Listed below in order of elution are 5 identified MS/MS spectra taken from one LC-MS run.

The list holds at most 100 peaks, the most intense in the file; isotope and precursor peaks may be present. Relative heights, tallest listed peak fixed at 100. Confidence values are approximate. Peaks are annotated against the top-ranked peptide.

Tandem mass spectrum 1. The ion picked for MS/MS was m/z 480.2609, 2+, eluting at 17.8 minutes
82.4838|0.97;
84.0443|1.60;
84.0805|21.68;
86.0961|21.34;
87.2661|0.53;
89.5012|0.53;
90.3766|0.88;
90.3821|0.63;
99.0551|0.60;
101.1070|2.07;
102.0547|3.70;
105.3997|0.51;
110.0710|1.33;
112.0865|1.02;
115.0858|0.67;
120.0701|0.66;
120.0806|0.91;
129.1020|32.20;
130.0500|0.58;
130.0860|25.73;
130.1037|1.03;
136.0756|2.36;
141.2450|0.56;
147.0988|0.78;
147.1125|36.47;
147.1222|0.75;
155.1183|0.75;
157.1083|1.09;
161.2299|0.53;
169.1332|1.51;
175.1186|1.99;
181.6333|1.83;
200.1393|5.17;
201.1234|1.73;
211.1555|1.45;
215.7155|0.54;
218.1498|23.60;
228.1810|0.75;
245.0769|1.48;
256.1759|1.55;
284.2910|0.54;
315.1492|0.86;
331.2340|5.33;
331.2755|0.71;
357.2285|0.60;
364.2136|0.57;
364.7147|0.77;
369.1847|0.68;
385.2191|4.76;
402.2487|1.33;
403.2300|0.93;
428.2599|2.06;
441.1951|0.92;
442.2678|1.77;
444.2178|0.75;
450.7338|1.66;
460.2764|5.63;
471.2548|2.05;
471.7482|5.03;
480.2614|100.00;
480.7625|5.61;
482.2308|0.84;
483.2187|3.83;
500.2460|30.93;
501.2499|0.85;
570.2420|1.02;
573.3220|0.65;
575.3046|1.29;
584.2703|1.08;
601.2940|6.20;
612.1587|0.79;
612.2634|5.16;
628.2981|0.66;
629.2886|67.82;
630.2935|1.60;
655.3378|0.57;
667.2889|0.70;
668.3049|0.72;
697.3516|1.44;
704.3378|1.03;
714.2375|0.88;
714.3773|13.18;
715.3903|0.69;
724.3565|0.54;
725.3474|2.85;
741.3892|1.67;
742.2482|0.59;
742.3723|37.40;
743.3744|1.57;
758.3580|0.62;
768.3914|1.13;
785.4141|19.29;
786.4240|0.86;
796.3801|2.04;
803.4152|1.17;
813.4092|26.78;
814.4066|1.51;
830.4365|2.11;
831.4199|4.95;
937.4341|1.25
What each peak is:
m/z 147.1125: y1
m/z 218.1498: y2
m/z 331.2340: y3
m/z 460.2764: y4
m/z 575.3046: y5
m/z 803.4152: y7
m/z 256.1759: b2
m/z 385.2191: b3
m/z 500.2460: b4
m/z 629.2886: b5
m/z 315.1492: b5^2
m/z 742.3723: b6
m/z 813.4092: b7
m/z 129.1020: y1-H2O
m/z 130.0860: y1-NH3
m/z 200.1393: y2-H2O
m/z 201.1234: y2-NH3
m/z 442.2678: y4-H2O
m/z 482.2308: b4-H2O
m/z 483.2187: b4-NH3
m/z 612.2634: b5-NH3
m/z 724.3565: b6-H2O
m/z 725.3474: b6-NH3
m/z 796.3801: b7-NH3
m/z 228.1810: a2
m/z 357.2285: a3
m/z 601.2940: a5
m/z 714.3773: a6
m/z 785.4141: a7
m/z 471.2548: precursor-H2O^2
m/z 471.7482: precursor-NH3^2
m/z 480.2614: precursor^2
m/z 245.0769: internal ED
m/z 84.0443: imm E-H2O
m/z 84.0805: imm K-NH3
m/z 86.0961: imm L/I
m/z 101.1070: imm K
m/z 102.0547: imm E
m/z 112.0865: imm R-NH3
m/z 130.1037: y1-H2O 13C
m/z 480.7625: precursor^2 13C
m/z 501.2499: b4 13C
m/z 630.2935: b5 13C
m/z 743.3744: b6 13C
m/z 786.4240: a7 13C
m/z 814.4066: b7 13C
Peptide: RVEDELAK, secure, 99%
Mods: none

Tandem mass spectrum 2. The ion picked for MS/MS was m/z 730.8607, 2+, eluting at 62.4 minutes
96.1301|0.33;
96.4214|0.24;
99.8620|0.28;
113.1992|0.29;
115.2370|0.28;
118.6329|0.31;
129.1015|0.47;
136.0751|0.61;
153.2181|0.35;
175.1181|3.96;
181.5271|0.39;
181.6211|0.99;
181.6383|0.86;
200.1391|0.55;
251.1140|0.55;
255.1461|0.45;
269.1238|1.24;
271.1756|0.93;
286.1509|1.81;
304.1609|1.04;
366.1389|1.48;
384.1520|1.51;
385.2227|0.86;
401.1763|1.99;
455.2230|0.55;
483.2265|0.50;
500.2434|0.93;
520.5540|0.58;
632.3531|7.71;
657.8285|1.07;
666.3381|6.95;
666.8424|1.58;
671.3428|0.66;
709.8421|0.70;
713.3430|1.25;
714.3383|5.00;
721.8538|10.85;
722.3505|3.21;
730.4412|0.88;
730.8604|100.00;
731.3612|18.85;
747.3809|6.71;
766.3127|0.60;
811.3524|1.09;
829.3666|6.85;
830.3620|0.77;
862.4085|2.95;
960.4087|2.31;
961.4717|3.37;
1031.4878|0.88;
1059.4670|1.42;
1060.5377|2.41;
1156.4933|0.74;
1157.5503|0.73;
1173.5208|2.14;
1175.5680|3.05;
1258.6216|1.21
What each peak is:
m/z 175.1181: y1
m/z 632.3531: y5
m/z 747.3809: y6
m/z 862.4085: y7
m/z 961.4717: y8
m/z 1060.5377: y9
m/z 1175.5680: y10
m/z 666.3381: y11^2
m/z 286.1509: b2
m/z 401.1763: b3
m/z 500.2434: b4
m/z 714.3383: b6
m/z 829.3666: b7
m/z 960.4087: b8
m/z 1059.4670: b9
m/z 1173.5208: b10
m/z 271.1756: y2-NH3
m/z 385.2227: y3-NH3
m/z 1157.5503: y10-H2O
m/z 657.8285: y11-NH3^2
m/z 269.1238: b2-NH3
m/z 384.1520: b3-NH3
m/z 811.3524: b7-H2O
m/z 1156.4933: b10-NH3
m/z 721.8538: precursor-H2O^2
m/z 730.8604: precursor^2
m/z 666.8424: y11^2 13C
m/z 722.3505: precursor-H2O^2 13C
m/z 731.3612: precursor^2 13C
Peptide: ERDVVDDMVNIR, secure, 99%
Mods: none

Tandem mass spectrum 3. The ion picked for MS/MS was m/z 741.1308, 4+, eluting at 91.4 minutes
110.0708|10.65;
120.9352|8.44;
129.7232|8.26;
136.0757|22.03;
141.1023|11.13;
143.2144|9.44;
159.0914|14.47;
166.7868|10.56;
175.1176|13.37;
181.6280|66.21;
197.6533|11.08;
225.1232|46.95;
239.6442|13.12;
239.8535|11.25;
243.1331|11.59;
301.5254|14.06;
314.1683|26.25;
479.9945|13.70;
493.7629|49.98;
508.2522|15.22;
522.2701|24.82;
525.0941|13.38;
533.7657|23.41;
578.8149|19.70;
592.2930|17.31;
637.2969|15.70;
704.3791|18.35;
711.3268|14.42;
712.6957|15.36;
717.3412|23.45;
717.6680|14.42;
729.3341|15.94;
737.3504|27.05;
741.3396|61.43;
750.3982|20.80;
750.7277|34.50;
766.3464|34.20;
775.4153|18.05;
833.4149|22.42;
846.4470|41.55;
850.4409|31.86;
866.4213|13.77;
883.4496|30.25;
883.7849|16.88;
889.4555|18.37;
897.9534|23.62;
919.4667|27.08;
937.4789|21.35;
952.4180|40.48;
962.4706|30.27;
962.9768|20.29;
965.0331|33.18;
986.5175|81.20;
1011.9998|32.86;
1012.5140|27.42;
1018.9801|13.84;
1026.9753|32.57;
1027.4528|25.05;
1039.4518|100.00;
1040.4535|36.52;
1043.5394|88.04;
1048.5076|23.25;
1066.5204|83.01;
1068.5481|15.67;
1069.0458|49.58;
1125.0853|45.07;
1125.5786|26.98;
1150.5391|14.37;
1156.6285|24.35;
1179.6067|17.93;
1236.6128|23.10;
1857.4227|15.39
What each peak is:
m/z 175.1176: y1
m/z 846.4470: y8
m/z 592.2930: y11^2
m/z 833.4149: y16^2
m/z 897.9534: y17^2
m/z 962.4706: y18^2
m/z 1011.9998: y19^2
m/z 1068.5481: y20^2
m/z 712.6957: y20^3
m/z 1125.0853: y21^2
m/z 750.3982: y21^3
m/z 883.4496: y25^3
m/z 243.1331: b2
m/z 314.1683: b3
m/z 225.1232: b2-H2O
m/z 110.0708: imm H
m/z 136.0757: imm Y
m/z 750.7277: y21^3 13C
m/z 883.7849: y25^3 13C
m/z 962.9768: y18^2 13C
m/z 1125.5786: y21^2 13C
Peptide: [Acetyl]-SLAADNVLLVEEGRPATAEHPSAGPVYR, probable, 90%
Mods: acetylation on the N-terminus

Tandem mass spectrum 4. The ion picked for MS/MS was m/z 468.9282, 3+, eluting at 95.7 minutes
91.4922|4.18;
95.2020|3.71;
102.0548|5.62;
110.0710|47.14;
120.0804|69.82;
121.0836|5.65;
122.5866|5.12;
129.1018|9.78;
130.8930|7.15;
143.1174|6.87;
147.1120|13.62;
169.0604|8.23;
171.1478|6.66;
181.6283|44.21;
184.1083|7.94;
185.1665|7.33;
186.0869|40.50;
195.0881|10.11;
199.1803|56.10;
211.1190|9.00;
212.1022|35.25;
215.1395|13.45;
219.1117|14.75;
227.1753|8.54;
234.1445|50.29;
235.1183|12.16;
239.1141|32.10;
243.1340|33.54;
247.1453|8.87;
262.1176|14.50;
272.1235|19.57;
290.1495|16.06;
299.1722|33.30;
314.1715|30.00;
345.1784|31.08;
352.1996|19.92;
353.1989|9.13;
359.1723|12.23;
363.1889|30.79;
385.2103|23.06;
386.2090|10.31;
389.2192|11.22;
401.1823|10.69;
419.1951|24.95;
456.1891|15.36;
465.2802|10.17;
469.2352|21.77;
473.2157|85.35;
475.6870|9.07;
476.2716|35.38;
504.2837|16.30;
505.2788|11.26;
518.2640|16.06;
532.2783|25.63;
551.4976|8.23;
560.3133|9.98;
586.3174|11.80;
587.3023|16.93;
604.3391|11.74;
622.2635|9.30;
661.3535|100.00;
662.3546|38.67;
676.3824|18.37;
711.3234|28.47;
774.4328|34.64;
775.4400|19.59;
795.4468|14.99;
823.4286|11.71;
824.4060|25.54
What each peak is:
m/z 147.1120: y1
m/z 234.1445: y2
m/z 363.1889: y3
m/z 476.2716: y4
m/z 604.3391: y5
m/z 661.3535: y6
m/z 774.4328: y7
m/z 243.1340: b2
m/z 314.1715: b3
m/z 385.2103: b4
m/z 532.2783: b5
m/z 129.1018: y1-H2O
m/z 345.1784: y3-H2O
m/z 586.3174: y5-H2O
m/z 587.3023: y5-NH3
m/z 215.1395: a2
m/z 504.2837: a5
m/z 272.1235: internal EAA
m/z 290.1495: internal AAF
m/z 299.1722: internal LGQ
m/z 389.2192: internal AAFV
m/z 419.1951: internal EAAF
m/z 102.0548: imm E
m/z 120.0804: imm F
m/z 121.0836: imm F 13C
m/z 662.3546: y6 13C
m/z 775.4400: y7 13C
Peptide: IEAAFVLGQLESK, secure, 99%
Mods: none

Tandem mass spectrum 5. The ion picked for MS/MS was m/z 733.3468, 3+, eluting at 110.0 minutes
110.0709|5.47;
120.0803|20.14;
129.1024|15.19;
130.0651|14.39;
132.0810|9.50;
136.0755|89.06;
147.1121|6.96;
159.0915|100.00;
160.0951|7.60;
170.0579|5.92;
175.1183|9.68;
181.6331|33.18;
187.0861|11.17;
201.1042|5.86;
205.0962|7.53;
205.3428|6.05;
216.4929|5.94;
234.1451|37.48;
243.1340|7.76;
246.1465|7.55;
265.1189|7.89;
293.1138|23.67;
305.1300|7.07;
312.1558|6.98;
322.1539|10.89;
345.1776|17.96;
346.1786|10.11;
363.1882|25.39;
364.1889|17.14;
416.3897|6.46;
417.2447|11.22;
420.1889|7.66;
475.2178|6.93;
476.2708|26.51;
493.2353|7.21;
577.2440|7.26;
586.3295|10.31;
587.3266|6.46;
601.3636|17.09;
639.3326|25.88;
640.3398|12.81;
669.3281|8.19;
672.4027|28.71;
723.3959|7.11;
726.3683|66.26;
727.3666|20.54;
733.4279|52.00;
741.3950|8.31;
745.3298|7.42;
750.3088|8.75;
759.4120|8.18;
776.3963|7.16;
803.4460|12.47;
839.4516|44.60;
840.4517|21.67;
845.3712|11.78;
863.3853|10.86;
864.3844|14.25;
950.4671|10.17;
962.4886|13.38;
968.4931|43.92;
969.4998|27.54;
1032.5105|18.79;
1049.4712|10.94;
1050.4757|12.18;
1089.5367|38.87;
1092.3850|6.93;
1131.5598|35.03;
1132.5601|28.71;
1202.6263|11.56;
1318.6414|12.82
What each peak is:
m/z 147.1121: y1
m/z 234.1451: y2
m/z 363.1882: y3
m/z 476.2708: y4
m/z 639.3326: y5
m/z 726.3683: y6
m/z 839.4516: y7
m/z 968.4931: y8
m/z 1131.5598: y9
m/z 205.0962: b2
m/z 420.1889: b4
m/z 129.1024: y1-H2O
m/z 345.1776: y3-H2O
m/z 187.0861: b2-H2O
m/z 750.3088: b8-H2O
m/z 863.3853: b9-H2O
m/z 864.3844: b9-NH3
m/z 1049.4712: b10-H2O
m/z 243.1340: internal EL
m/z 265.1189: internal YE-CO
m/z 293.1138: internal YE
m/z 346.1786: internal LSY-H2O
m/z 364.1889: internal LSY
m/z 120.0803: imm F
m/z 136.0755: imm Y
m/z 159.0915: imm W
m/z 160.0951: imm W 13C
m/z 640.3398: y5 13C
m/z 727.3666: y6 13C
m/z 840.4517: y7 13C
m/z 969.4998: y8 13C
m/z 1050.4757: b10-H2O 13C
m/z 1132.5601: y9 13C
Peptide: FGNTSSSSLWYELSYIESK, secure, 99%
Mods: none

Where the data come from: Sample organism: Arabidopsis thaliana. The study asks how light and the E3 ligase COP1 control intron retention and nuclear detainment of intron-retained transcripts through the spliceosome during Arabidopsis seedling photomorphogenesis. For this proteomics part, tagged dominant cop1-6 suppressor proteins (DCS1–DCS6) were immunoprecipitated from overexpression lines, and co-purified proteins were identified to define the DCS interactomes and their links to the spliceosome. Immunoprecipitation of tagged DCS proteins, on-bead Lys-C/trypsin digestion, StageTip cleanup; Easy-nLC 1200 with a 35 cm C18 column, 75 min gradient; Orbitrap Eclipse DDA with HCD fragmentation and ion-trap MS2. Conditions of this sample: genotype: DCS3 overexpression (HA tag); treatment: immunoprecipitation bait DCS3 (HA tag). Enzyme used for proteolysis: trypsin. Fragmentation = HCD.